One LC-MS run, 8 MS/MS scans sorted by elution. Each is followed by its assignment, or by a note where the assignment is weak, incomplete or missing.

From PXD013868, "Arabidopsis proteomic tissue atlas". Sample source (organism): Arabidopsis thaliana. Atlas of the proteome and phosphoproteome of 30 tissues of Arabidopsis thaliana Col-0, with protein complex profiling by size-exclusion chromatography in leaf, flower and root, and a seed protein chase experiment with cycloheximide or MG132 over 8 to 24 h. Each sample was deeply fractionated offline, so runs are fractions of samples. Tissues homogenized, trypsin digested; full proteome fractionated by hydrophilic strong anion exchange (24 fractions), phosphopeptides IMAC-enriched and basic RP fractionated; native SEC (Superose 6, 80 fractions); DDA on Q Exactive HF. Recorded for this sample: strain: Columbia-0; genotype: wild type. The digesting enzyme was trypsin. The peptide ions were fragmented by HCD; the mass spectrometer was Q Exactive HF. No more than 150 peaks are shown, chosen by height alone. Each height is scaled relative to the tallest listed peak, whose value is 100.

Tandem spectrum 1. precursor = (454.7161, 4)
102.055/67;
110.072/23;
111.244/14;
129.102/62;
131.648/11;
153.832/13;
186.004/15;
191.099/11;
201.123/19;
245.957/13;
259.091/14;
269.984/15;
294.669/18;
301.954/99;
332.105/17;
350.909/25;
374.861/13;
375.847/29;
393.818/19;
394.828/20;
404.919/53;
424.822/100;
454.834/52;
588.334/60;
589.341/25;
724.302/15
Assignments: no ion series assigned
Matches: none found

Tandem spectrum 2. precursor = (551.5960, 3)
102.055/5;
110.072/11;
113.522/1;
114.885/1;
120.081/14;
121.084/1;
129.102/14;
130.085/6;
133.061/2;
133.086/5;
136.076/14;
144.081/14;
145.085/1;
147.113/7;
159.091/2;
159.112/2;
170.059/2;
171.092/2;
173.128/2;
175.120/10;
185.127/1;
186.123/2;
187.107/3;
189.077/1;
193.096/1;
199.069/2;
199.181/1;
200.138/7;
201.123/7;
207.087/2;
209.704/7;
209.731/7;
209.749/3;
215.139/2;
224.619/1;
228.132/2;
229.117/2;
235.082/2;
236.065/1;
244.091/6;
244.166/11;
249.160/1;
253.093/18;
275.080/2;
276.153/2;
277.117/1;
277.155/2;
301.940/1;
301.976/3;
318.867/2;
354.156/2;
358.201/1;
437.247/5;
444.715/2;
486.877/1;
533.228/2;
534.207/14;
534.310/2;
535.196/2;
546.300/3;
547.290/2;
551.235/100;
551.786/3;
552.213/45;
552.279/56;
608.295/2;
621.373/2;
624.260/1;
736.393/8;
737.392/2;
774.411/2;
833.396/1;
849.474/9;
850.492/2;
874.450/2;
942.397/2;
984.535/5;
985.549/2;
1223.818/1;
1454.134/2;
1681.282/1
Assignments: no ion series assigned
Matches: unknown

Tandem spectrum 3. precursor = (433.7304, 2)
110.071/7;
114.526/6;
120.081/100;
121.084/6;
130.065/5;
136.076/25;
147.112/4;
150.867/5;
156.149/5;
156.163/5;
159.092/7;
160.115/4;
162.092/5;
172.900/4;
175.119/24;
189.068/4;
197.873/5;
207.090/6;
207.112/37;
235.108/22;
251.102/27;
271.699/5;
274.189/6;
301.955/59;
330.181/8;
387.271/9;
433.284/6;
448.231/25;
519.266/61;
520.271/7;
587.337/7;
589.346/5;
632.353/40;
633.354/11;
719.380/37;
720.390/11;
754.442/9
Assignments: {"120.081": "immonium F", "519.266": "y4", "632.353": "y5", "207.112": "a2", "719.380": "y6", "448.231": "y3", "175.119": "y1", "235.108": "b2", "633.354": "y5 isotope", "720.390": "y6 isotope", "330.181": "b3-H2O", "520.271": "y4 isotope", "159.092": "immonium W", "121.084": "immonium F isotope"}
Matches:
  FSIAWSR - likely, 65%
  FSLAWSR - unlikely, 25%

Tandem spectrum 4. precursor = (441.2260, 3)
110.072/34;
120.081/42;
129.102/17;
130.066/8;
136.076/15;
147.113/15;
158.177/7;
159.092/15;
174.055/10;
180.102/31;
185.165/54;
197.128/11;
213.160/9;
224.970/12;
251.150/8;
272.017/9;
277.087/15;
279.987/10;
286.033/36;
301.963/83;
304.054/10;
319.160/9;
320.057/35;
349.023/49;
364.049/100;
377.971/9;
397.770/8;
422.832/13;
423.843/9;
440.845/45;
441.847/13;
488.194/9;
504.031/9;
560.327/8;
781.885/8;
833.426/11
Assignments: no ion series assigned
Matches: not identified

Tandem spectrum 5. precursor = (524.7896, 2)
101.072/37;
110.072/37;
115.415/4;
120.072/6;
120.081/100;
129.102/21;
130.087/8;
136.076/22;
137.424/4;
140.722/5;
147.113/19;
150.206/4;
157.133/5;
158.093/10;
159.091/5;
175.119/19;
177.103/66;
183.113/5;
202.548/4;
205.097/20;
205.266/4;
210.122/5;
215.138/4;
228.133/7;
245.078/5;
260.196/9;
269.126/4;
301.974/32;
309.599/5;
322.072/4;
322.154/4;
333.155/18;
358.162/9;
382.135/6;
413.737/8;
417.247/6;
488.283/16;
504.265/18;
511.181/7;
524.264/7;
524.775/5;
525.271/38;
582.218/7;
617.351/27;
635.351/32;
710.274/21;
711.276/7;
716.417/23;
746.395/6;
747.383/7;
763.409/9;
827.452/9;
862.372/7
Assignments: {"120.081": "immonium F", "177.103": "a2", "101.072": "immonium Q", "617.351": "y5", "716.417": "y6", "129.102": "y1-H2O", "205.097": "b2", "147.113": "y1", "504.265": "y4", "333.155": "b3", "827.452": "y7-NH3", "260.196": "y2", "358.162": "int IDE", "130.087": "y1-NH3", "413.737": "y7-H2O++", "228.133": "int QV"}
Matches:
  GFQVIDEIK - probable, 95%
Theoretical neutral mass: 1047.5601 Da; Share of listed intensity explained: 51%; Bonds covered: 6 of 8; Residues the ladder does not order: G1-F2, D6-E7
Further peaks fit a co-eluting peptide: DEHEAQVQFALER, charge 3, m/z 524.59; its peaks: y1 175.119, b2 245.078, b3 382.135, y3 417.247, y4 488.283, b4 511.181, b5 582.218, y5 635.351, b6 710.274, y6 763.409

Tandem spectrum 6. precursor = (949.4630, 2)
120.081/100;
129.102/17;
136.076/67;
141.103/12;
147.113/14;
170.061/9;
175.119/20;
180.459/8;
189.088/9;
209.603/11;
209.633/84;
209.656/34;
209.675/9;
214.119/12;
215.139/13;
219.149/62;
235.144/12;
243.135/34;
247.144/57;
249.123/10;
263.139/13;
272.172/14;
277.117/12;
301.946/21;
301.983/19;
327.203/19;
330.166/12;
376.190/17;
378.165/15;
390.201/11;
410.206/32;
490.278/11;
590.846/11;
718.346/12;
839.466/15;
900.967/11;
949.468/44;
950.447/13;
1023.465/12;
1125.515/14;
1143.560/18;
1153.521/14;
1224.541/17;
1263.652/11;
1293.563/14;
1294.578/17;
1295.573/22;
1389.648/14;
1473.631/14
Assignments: no ion series assigned
Matches: unidentified

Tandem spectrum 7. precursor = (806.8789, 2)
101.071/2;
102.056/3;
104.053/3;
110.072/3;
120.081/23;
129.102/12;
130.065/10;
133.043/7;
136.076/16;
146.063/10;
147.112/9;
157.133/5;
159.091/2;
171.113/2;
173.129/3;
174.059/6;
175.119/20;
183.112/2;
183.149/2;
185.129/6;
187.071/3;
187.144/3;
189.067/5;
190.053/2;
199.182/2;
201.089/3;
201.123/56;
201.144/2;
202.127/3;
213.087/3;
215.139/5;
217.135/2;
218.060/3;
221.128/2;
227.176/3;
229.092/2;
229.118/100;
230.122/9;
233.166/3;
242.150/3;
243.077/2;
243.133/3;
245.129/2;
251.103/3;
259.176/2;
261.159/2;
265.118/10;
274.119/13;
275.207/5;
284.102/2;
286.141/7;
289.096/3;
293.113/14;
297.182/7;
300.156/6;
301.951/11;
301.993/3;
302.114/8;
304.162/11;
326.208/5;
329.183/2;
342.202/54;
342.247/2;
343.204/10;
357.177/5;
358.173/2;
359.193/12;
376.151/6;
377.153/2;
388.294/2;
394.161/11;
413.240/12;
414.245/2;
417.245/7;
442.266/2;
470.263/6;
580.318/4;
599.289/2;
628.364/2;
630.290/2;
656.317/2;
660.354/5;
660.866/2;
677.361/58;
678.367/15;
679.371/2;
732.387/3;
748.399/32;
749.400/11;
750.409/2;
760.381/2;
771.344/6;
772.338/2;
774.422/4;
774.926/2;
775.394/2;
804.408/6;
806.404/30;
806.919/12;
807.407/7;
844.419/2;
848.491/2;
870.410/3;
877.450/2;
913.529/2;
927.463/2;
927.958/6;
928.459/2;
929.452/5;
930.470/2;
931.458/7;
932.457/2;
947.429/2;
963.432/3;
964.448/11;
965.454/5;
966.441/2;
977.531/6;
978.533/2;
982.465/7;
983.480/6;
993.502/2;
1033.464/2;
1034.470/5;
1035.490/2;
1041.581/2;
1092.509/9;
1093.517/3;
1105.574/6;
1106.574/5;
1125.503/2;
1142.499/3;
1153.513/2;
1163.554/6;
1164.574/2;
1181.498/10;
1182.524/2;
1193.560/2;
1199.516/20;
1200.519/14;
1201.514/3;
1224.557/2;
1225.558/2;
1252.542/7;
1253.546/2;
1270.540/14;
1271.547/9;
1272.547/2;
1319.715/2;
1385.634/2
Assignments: no ion series assigned
Matches: unknown

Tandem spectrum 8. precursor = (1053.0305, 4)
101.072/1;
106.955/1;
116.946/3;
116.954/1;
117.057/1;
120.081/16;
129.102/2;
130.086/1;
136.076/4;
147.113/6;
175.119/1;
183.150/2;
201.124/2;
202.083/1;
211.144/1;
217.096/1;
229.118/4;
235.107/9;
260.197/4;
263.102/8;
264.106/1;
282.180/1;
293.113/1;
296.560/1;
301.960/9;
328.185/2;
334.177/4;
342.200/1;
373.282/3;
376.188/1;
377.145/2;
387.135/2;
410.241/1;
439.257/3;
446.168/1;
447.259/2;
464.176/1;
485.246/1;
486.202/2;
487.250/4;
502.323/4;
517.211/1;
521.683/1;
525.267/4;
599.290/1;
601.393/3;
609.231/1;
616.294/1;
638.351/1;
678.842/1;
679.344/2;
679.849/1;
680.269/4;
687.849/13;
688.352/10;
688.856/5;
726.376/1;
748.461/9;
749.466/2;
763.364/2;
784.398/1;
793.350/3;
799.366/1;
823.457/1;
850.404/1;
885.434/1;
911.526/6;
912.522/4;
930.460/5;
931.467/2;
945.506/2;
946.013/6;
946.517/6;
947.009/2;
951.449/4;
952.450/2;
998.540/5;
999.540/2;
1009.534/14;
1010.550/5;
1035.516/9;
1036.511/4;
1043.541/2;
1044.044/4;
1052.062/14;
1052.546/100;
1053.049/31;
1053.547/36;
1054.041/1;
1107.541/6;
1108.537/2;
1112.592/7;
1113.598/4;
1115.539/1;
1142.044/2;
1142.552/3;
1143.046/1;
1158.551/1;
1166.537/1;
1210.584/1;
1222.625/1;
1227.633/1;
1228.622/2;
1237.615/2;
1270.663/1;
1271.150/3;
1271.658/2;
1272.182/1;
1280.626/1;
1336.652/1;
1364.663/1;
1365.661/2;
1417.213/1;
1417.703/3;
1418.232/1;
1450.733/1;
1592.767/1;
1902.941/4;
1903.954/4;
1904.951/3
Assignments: no ion series assigned
Matches: no peptide assigned